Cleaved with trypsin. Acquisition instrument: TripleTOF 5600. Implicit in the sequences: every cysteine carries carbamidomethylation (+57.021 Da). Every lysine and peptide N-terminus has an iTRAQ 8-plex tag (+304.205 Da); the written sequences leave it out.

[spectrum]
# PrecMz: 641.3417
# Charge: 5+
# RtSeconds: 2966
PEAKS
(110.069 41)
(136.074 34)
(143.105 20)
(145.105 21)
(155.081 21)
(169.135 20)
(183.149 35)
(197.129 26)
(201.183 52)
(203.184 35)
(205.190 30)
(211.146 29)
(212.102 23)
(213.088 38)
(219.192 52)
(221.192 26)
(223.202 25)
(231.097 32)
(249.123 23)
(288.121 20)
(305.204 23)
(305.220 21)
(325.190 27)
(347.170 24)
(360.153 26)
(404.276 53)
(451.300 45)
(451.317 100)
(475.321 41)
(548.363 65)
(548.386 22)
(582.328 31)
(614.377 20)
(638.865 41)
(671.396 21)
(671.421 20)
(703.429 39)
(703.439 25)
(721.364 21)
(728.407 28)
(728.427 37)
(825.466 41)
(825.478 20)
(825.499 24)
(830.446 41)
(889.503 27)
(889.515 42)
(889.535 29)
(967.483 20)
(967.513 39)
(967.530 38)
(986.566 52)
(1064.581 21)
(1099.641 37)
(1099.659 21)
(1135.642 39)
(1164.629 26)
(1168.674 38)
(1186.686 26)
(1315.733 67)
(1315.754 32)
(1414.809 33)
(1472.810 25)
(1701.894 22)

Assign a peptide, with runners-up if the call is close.
RLEWPLSEVTEGVFETEAPGGYK, probability 0.99

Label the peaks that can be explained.
- 136.074: imm Y
- 212.102: int PGG
- 288.121: int TEG
- 451.317: y_1
- 614.377: y_2
- 671.396: y_3
- 703.439: b_3
- 728.427: y_4
- 825.478: y_5
- 889.515: b_4
- 986.566: b_5
- 1099.659: b_6
- 1168.674: b_7-H2O
- 1186.686: b_7
- 1315.733: b_8
- 1414.809: b_9
- 1701.894: b_12